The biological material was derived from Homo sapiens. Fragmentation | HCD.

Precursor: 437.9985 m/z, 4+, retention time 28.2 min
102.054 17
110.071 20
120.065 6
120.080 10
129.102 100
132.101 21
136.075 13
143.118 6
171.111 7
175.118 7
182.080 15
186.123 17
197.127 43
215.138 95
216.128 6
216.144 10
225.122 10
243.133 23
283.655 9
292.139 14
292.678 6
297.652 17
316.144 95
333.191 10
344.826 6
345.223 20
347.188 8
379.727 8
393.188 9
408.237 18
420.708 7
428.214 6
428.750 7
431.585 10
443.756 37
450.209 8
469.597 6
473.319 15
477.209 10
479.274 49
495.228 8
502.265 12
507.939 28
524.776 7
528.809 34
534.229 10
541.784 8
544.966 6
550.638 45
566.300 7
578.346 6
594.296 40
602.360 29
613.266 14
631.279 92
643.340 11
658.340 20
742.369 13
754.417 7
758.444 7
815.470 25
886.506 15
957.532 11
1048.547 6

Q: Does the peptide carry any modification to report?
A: Negative.

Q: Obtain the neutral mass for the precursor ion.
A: Mass (neutral) 1747.965 Da, computed as (m/z − 1.00728) × 4.

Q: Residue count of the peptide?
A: Its length is 17 residues.

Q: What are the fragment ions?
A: 102.054: imm(E), 110.071: imm(H), 175.118: y(1), 292.678: y(5)-18(2+), 297.652: b(5)(2+), 345.223: y(3), 347.188: b(6)(2+), 379.727: y(7)(2+), 408.237: y(8)(2+), 431.585: y(13)(3+), 443.756: y(9)(2+), 469.597: y(14)(3+), 473.319: y(4), 479.274: y(10)(2+), 495.228: int(KDNH), 507.939: y(15)(3+), 524.776: b(11)(2+), 528.809: y(11)(2+), 550.638: y(16)(3+), 566.300: a(5), 578.346: y(12)(2+), 594.296: b(5), 602.360: y(5), 758.444: y(7), 815.470: y(8), 886.506: y(9), 957.532: y(10), 1048.547: b(11)

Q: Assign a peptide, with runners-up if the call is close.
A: VKDNHVVAAGGVEKAVR (prob. 0.99)

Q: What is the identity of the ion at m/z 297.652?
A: The peak at m/z 297.652 belongs to b(5)(2+), i.e. the first 5 residues (VKDNH), charge 2+.